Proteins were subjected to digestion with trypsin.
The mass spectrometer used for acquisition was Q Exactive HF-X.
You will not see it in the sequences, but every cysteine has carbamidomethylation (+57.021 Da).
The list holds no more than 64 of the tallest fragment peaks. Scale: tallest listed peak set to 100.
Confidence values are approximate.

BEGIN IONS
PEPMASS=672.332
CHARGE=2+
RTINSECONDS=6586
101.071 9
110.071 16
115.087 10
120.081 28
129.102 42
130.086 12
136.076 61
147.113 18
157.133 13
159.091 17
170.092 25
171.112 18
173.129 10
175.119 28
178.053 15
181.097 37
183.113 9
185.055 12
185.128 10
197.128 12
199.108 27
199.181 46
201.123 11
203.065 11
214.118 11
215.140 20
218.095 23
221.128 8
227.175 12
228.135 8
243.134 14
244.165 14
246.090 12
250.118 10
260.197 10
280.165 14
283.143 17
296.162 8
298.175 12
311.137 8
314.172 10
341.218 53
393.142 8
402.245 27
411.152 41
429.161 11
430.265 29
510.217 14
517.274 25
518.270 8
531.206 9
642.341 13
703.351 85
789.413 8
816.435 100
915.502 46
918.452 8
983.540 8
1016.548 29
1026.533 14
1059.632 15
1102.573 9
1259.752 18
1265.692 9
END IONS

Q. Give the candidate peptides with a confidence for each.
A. DDPTVLWDQVR (0.99)

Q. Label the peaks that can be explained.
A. 175.12 y1+, 402.25 y3+, 517.27 y4+, 703.35 y5+, 816.44 y6+, 915.50 y7+, 1016.55 y8+, 429.16 b4+, 411.15 b4-H2O+, 510.22 b5-H2O+, 203.07 a2+, 280.17 int. PTV-H2O, 298.18 int. PTV, 101.07 Q immonium, 159.09 W immonium

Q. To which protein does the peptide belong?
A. Tr-type G domain-containing protein (DPMN_181602, A0A9D4DE13, Dreissena polymorpha), residues 283 to 293.

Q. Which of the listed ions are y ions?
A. y1, y3, y4, y5, y6, y7 and y8.

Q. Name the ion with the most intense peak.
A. It is y6+ at m/z 816.435: the last 6 residues (LWDQVR), charge 1+.

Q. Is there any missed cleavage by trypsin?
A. Zero.